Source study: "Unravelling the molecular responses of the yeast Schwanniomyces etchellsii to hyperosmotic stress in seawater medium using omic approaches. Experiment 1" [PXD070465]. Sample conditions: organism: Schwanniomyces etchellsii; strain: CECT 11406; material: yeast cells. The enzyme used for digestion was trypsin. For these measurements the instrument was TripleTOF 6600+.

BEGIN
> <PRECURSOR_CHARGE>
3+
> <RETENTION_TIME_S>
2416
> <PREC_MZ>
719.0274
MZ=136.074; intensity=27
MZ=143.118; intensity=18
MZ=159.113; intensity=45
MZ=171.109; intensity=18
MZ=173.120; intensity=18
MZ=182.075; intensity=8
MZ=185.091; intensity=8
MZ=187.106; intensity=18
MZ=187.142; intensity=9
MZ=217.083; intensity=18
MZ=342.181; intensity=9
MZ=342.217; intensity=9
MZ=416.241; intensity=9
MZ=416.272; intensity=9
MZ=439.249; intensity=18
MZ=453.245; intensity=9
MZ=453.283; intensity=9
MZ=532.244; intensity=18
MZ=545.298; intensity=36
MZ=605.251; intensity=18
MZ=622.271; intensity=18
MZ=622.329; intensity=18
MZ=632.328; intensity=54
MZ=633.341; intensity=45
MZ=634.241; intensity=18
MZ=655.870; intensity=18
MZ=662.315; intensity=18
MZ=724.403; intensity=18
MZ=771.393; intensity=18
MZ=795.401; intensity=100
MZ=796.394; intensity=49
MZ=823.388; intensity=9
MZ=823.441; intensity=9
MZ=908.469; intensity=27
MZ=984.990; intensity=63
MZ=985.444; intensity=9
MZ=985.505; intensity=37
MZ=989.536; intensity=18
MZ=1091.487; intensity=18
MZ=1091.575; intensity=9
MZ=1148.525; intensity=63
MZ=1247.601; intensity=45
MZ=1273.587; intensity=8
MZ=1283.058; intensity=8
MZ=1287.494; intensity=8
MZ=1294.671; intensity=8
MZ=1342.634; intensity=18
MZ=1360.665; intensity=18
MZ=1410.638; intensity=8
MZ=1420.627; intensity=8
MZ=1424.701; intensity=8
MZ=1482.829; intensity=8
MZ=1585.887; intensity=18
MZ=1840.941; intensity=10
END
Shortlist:
#1 SVEDIERDFGVIYSELQR, fairly confident
Elemental formula: C94H147N25O33
Precursor error: +0.5 ppm
Intensity explained: 48%
Cleavages seen: 7 of 17
Observed mass: 2154.060 Da
Residues the ladder does not order: S1-V2, E3-F9, E15-R18
Peak annotations: 136.07 imm Y, 159.11 a2, 187.11 b2, 545.30 y4, 632.33 y5, 795.40 y6, 908.47 y7, 984.99 y16(2+), 989.54 y8-H2O, 1091.49 b9, 1148.53 b10, 1247.60 b11, 1342.63 b12-H2O, 1360.67 b12